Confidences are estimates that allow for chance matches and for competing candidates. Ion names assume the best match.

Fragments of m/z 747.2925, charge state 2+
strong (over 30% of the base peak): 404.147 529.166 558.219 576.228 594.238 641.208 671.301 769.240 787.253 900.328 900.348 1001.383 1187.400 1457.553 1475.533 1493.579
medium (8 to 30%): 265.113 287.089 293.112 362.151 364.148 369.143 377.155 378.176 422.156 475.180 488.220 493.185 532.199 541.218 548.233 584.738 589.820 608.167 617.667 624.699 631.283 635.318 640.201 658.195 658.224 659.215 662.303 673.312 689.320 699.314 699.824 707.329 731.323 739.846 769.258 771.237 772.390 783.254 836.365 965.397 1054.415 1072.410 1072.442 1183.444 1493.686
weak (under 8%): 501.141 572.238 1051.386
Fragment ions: 369.143: y3+, 529.166: y4+, 658.224: y5+, 787.253: y6+, 900.348: y7+, 1001.383: y8+, 1072.442: y9+, 293.112: b2+, 422.156: b3+, 493.185: b4+, 594.238: b5+, 707.329: b6+, 836.365: b7+, 965.397: b8+, 640.201: y5-H2O+, 769.258: y6-H2O+, 1054.415: y9-H2O+, 1183.444: y10-H2O+, 404.147: b3-H2O+, 475.180: b4-H2O+, 576.228: b5-H2O+, 689.320: b6-H2O+, 265.113: a2+, 1493.579: parent+, 364.148: internal YEA
Best hit: EYEATLEEC(cam)C(triox)AK (medium, 75%)
Measured neutral mass: 1492.570 Da

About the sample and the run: Sample organism: Rattus norvegicus. The sample: material: microglia sorted from substantia nigra; extract: tryptic peptides (SP3). Enzyme used for proteolysis: trypsin. Which instrument? timsTOF Pro 2.